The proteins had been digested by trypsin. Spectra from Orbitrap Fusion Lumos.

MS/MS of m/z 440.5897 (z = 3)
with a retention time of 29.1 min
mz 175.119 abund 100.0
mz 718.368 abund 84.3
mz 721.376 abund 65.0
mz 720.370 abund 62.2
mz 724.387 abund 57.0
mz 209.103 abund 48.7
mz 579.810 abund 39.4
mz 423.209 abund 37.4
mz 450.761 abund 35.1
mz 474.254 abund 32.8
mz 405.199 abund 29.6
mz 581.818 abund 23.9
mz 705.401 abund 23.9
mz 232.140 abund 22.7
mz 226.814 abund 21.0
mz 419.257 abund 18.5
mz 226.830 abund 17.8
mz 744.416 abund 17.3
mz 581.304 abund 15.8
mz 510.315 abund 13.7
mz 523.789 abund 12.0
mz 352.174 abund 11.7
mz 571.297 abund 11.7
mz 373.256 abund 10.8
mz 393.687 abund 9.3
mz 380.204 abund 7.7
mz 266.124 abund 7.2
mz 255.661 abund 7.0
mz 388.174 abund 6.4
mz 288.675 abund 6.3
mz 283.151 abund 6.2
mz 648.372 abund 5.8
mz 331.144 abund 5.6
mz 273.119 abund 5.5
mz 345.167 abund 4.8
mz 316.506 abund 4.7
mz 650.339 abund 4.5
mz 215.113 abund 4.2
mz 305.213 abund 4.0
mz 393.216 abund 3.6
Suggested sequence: (tmtpro)-DRYAHVVR, probable, 95%
Mods: a TMTpro tag on the N-terminus
Chemical formula: C52[13C]7H95N17[15N]2O15
Theoretical neutral mass: 1318.7431 Da
Mass error: +3.2 ppm
Bonds covered: 6 of 7
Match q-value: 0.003
Order not fixed by the main ion series: Y3-A4
Peak annotations:
ion	m/z
y1	175.119
y4++	255.661
b2++	288.675
tag ion	305.213
y3	373.256
y7++	450.761
b5++	474.254
y4	510.315
b6++	523.789
y6	744.416